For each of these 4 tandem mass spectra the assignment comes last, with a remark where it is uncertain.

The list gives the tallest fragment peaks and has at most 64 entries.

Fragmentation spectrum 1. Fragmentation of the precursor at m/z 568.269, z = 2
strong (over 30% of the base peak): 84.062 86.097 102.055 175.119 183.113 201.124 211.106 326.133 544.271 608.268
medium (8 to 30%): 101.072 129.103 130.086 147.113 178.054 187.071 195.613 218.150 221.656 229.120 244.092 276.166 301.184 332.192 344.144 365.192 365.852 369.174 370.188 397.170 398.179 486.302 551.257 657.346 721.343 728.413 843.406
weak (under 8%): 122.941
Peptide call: EVDALGGEM[Oxidation]AK (confidence 0.80); or EVDALGGEMSK (confidence 0.20)
Peak identities under the best match: 86.10 [imm(L/I)], 102.06 [a1], 129.10 [y1-H2O], 130.09 [y1-NH3], 147.11 [y1], 187.07 [int DA], 201.12 [a2], 211.11 [b2-H2O], 218.15 [y2], 229.12 [b2], 244.09 [int GGE], 326.13 [b3-H2O], 344.14 [b3], 365.19 [y3], 397.17 [b4-H2O], 544.27 [y6-CH4SO], 551.26 [y5], 608.27 [y6], 721.34 [y7]

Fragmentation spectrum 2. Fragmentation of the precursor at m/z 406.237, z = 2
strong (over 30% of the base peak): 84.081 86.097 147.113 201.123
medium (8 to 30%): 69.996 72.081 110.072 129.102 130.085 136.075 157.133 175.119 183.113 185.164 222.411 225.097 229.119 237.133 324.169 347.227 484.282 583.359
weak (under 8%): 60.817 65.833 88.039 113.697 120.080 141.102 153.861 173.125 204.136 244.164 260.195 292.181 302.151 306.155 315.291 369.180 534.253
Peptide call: DLVHSIK (confidence 0.98)
Backbone bonds with an ion: 5 of 6 | Source protein: tRNA uridine 5-carboxymethylaminomethyl modification enzyme MnmG (mnmG, Q04MU9) | Position in protein: 326-332 | Species: Streptococcus pneumoniae
Peak identities: 72.08 [imm(V)], 84.08 [imm(K-NH3)], 86.10 [imm(L/I)], 88.04 [a1], 110.07 [imm(H)], 129.10 [y1-H2O], 130.09 [y1-NH3], 147.11 [y1], 201.12 [a2], 225.10 [int HS], 229.12 [b2], 237.13 [int VH], 260.20 [y2], 292.18 [y5++], 347.23 [y3], 484.28 [y4], 583.36 [y5]

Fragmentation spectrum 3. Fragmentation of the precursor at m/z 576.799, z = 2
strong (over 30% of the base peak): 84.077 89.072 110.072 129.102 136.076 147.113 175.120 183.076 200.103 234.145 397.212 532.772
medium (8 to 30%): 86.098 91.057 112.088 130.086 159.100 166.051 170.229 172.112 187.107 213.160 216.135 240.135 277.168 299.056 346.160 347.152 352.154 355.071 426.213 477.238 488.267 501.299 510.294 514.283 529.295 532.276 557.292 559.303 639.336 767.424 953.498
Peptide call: AQADKELYSK (confidence 0.99)
Backbone bonds with an ion: 7 of 9 | Source protein: tRNA uridine 5-carboxymethylaminomethyl modification enzyme MnmG (mnmG, Q04MU9) | Position in protein: 99-108 | Species: Streptococcus pneumoniae
Peak identities: 86.10 [imm(L/I)], 129.10 [y1-H2O], 130.09 [y1-NH3], 136.08 [imm(Y)], 147.11 [y1], 183.08 [b2-NH3], 200.10 [b2], 216.14 [y2-H2O], 234.15 [y2], 397.21 [y3], 510.29 [y4], 532.28 [y9-H2O++], 532.77 [y9-NH3++], 639.34 [y5], 767.42 [y6], 953.50 [y8]

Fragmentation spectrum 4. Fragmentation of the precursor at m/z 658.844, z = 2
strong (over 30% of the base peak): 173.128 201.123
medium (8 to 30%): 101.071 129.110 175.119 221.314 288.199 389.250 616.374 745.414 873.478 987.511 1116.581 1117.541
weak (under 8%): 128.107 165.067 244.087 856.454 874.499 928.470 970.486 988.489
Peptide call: TVENQENLTLR (confidence 0.99)
Backbone bonds with an ion: 8 of 10 | Source protein: tRNA uridine 5-carboxymethylaminomethyl modification enzyme MnmG (mnmG, Q04MU9) | Position in protein: 113-123 | Species: Streptococcus pneumoniae
Peak identities: 101.07 [imm(Q)], 173.13 [a2], 175.12 [y1], 201.12 [b2], 288.20 [y2], 389.25 [y3], 616.37 [y5], 745.41 [y6], 856.45 [y7-NH3], 873.48 [y7], 970.49 [y8-NH3], 987.51 [y8], 1116.58 [y9]

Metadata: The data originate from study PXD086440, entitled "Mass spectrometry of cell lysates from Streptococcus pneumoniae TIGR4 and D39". Species listed for the study: Streptococcus pneumoniae TIGR4 and Streptococcus pneumoniae D39. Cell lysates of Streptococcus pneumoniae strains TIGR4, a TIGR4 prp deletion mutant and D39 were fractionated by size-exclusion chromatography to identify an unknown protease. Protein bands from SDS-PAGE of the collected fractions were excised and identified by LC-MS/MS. Filtered lysates separated on Superdex 75 SEC; fractions 4-5 concentrated (10 kDa cutoff), run on 12% SDS-PAGE, Coomassie-stained bands excised and trypsin-digested; LC-MS/MS on Q Exactive HF. Protease used: trypsin. Data acquired on Q Exactive HF.